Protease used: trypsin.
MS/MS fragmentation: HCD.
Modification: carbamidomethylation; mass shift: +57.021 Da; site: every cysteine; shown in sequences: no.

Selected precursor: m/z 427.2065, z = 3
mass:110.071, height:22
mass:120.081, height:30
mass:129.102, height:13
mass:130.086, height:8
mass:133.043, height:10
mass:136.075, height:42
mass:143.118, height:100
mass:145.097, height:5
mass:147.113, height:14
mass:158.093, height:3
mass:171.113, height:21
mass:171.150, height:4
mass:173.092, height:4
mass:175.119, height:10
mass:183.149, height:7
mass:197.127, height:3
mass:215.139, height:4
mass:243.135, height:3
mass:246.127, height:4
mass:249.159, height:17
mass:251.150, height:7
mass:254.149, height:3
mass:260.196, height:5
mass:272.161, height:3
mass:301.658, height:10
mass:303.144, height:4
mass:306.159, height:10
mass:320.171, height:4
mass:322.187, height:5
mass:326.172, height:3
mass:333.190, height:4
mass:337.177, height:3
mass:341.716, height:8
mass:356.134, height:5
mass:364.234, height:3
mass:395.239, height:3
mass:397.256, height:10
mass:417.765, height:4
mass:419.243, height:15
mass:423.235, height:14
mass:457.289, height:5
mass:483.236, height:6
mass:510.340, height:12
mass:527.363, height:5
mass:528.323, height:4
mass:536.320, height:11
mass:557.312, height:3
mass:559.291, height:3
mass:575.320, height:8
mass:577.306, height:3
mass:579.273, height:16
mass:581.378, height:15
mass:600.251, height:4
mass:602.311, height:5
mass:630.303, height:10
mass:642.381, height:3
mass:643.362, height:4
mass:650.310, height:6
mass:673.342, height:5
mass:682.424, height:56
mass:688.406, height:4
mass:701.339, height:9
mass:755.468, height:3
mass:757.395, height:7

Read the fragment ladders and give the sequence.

The precursor's neutral mass is 1278.598 Da, given m/z 427.2065 and charge 3+.

y ions in order from the C-terminus, measured from water plus a proton (19.018):
y1 175.119: +156.101 = R
y2 306.159: +131.040 = M
y3 419.243: +113.084 = L/I
y4 579.273: +160.030 = C(+57.02)
y5 650.310: +71.037 = A
MH+ exceeds the last y ion by 629.29, corresponding to an unresolved gap

b series read N-terminus first; origin at a proton (1.007):
b2 320.171: +319.164 = a gap that could be R + Y
b3 483.236: +163.065 = Y
b4 630.303: +147.067 = F
b5 701.339: +71.036 = A

Result: [319.164]YFACLMR, incomplete where a mass is shown. Leu and Ile weigh the same, so both are written L.

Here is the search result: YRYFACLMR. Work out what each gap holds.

YR weighs 319.164, for the gap of 319.164.
Peptide mass: 1278.600 Da (calculated).

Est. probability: 99%
Peak assignments: Imm-F (120.08); Imm-C(cam) (133.04); Imm-Y (136.08); y1-NH3 (158.09); y1 (175.12); b2-NH3 (303.14); y2 (306.16); b2 (320.17); y3 (419.24); b3 (483.24); y4 (579.27); a4 (602.31); b4 (630.30); y5 (650.31); a5 (673.34); b5 (701.34)